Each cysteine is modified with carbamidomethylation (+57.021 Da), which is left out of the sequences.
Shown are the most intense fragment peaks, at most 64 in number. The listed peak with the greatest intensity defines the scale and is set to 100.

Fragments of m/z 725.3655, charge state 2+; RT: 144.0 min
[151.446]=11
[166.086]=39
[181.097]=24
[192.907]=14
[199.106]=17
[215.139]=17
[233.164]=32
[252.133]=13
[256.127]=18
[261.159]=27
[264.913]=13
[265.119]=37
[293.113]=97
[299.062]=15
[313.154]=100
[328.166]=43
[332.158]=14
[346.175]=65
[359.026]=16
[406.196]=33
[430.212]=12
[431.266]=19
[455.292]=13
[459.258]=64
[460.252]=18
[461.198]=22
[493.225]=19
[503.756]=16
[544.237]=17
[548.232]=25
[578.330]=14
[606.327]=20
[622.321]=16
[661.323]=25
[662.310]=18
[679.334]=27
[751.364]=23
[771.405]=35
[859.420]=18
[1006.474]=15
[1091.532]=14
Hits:
- YEISSVPTFLFF	99%
PTMs: none
Elemental formula: C73H100N12O19
Precursor error: -4.4 ppm
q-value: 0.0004
Precursor neutral mass: 1448.716 Da
Order taken from the database: Y1-E2, S5-V6, P7-L10
What each peak is: {"y1": 166.086, "int PT-H2O": 181.097, "int PT": 199.106, "int FL-CO": 233.164, "int FL": 261.159, "a2": 265.119, "b2": 293.113, "y2": 313.154, "int PTF-H2O": 328.166, "int PTF": 346.175, "b3": 406.196, "int PTFL": 459.258, "b4": 493.225, "int PTFLF": 606.327, "b6-H2O": 661.323, "b6": 679.334, "y6": 771.405, "b8-H2O": 859.420}

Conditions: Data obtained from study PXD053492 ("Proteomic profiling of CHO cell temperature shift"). Sample origin: Cricetulus griseus. Proteolysis was carried out with trypsin. Acquisition details: instrument Orbitrap Eclipse, fragmentation HCD.